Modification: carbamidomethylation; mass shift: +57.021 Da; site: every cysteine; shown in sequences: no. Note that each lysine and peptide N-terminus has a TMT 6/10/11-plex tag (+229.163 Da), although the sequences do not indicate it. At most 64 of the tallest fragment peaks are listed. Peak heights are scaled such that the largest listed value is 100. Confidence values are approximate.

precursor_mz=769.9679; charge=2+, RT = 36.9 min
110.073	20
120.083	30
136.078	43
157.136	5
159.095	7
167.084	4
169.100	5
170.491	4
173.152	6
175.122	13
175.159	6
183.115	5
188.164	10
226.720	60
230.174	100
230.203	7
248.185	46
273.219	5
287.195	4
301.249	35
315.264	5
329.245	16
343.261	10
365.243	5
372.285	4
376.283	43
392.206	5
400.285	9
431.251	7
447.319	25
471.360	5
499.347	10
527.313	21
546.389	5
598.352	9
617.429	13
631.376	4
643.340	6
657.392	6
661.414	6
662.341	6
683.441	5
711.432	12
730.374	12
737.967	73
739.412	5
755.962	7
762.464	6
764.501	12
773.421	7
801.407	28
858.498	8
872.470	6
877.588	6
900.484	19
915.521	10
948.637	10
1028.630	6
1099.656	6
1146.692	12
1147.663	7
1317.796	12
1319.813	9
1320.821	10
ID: VM[Oxidation]DALFGLAK
Posterior probability: 99%
PTMs: oxidation on M2
Calculated monoisotopic mass: 1537.8944 Da
Share of listed intensity explained: 47%
Cleavages seen: 6 of 9
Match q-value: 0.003
Observed mass: 1537.921 Da
Residues the ladder does not order: M2-A4, G7-L8
Ions assigned: 376.283 -> y1+, 447.319 -> y2+, 617.429 -> y4+, 764.501 -> y5+, 877.588 -> y6+, 329.245 -> b1+, 1146.692 -> y9-CH4SO+, 527.313 -> b3-CH4SO+, 598.352 -> b4-CH4SO+, 711.432 -> b5-CH4SO+, 858.498 -> b6-CH4SO+, 915.521 -> b7-CH4SO+, 1028.630 -> b8-CH4SO+, 1099.656 -> b9-CH4SO+, 301.249 -> a1+, 737.967 -> p-CH4SO++, 120.083 -> F immonium, 230.174 -> cleaved tag

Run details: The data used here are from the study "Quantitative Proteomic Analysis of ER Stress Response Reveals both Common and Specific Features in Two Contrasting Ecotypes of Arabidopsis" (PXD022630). The biological material was derived from Arabidopsis thaliana. Sample details: material: whole seedlings. Proteolytic enzyme: trypsin. Instrument: Q Exactive (fragmentation by HCD).